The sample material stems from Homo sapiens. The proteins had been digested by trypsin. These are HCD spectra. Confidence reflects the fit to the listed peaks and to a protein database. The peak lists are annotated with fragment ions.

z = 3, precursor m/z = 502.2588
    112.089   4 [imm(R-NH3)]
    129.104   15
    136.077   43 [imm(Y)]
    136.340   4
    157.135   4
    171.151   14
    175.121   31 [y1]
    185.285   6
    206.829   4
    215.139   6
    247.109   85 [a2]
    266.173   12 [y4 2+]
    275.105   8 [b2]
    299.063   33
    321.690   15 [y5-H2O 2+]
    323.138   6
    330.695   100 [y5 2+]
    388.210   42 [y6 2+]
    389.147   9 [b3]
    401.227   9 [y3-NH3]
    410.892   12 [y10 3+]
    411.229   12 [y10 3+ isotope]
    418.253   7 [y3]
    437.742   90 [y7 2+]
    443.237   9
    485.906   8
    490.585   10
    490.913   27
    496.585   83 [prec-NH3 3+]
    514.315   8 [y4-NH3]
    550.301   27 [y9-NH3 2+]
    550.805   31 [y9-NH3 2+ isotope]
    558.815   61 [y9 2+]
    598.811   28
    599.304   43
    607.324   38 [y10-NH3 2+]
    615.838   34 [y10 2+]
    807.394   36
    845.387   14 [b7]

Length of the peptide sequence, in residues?
Length: 12 residues.

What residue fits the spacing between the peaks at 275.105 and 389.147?
The gap equals 114.042 and corresponds to asparagine (N), which has a residue mass of 114.043.

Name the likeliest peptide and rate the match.
[-17.0265]-QYNNKVDEISRR (confident)